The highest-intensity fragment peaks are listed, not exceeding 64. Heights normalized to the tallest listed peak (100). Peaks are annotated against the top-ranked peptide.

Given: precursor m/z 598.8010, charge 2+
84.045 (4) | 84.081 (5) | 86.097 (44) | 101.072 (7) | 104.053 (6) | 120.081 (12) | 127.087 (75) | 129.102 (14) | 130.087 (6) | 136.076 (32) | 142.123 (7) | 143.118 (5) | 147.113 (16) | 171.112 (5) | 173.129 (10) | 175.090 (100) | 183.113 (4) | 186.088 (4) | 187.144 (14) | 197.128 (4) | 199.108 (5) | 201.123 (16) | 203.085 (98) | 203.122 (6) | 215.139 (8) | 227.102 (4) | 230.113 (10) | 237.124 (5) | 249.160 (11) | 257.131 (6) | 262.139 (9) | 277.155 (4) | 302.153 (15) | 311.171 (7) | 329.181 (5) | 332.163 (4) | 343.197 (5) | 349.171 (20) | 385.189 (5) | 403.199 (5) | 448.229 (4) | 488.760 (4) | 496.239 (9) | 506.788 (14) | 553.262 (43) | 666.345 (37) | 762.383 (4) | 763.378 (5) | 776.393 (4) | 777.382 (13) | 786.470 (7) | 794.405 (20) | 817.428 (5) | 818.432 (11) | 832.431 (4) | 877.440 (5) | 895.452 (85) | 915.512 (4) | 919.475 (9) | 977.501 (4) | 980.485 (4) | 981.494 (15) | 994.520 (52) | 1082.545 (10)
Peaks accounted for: 147.11 is y1, 262.14 is y2, 349.17 is y3, 496.24 is y4, 553.26 is y5, 666.35 is y6, 794.41 is y7, 895.45 is y8, 448.23 is y8^2+, 994.52 is y9, 203.09 is b2, 302.15 is b3, 403.20 is b4, 129.10 is y1-H2O, 130.09 is y1-NH3, 776.39 is y7-H2O, 777.38 is y7-NH3, 877.44 is y8-H2O, 977.50 is y9-NH3, 488.76 is y9-H2O^2+, 385.19 is b4-H2O, 175.09 is a2, 143.12 is internal LG-CO, 171.11 is internal LG, 173.13 is internal VT-CO, 183.11 is internal VT-H2O, 201.12 is internal VT, 230.11 is internal TQ, 311.17 is internal VTQ-H2O, 329.18 is internal VTQ, 332.16 is internal MVT, 343.20 is internal TQL, 84.05 is Q-NH3 immonium, 84.08 is K-NH3 immonium, 86.10 is L/I immonium, 101.07 is Q immonium, 104.05 is M immonium, 120.08 is F immonium
Hits:
* AMVTQLGFSDK [near certain]
Calculated mass: 1195.5907 Da
Explained intensity: 72%
Backbone bonds with an ion: 9 of 10
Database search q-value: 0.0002
Protein match: ATP-dependent zinc metalloprotease FtsH (ftsH, A0ABX6EL34)
Residues: 507-517

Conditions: Sample species: Methylocystis hydrogenophila. Experimental condition: strain: SC2; material: cells. enzyme=trypsin. MS instrument: Q Exactive.